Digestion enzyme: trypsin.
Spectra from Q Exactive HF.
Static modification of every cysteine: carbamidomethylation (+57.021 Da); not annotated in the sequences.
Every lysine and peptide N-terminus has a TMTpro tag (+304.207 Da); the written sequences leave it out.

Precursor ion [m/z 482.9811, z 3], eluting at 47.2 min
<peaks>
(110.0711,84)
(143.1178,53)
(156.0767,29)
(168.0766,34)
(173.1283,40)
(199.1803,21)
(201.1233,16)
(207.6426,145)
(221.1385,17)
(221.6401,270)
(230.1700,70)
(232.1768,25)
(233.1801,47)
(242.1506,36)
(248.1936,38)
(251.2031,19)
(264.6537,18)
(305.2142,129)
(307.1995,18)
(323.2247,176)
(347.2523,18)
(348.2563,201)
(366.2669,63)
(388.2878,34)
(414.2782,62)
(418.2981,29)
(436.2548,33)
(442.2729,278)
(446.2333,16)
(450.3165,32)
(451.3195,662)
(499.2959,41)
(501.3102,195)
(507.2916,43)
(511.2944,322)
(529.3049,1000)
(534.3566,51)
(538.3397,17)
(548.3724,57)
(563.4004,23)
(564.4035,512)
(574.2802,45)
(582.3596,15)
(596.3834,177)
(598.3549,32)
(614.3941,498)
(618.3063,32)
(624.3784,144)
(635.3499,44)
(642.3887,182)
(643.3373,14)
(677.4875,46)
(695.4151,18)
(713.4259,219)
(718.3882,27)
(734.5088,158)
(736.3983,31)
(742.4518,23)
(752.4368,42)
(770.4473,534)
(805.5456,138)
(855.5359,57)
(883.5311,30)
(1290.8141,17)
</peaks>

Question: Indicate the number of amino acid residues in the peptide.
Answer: A total of 8 residues.

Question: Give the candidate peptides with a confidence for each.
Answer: {"HSIAGIIK": "secure"}

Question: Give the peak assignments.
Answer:
mz,ion
451.3195,y1+
564.4035,y2+
677.4875,y3+
734.5088,y4+
805.5456,y5+
442.2729,b1+
221.6401,b1++
529.3049,b2+
642.3887,b3+
713.4259,b4+
770.4473,b5+
883.5311,b6+
511.2944,b2-H2O+
624.3784,b3-H2O+
695.4151,b4-H2O+
752.4368,b5-H2O+
414.2782,a1+
501.3102,a2+
614.3941,a3+
742.4518,a5+
855.5359,a6+
173.1283,SI-CO internal
201.1233,SI internal
242.1506,IAG internal
110.0711,Imm-H
305.2142,whole tag

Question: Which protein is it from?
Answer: Tyrosine-protein kinase Fer (Fer, P09760), residues 426 to 433; it is shared, with other genes numbering 1.

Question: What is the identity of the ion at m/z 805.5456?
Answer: m/z: 805.5456 | Ion: y5+ | Description: the last 5 residues (AGIIK), charge 1+

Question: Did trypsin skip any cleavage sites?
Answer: No, none.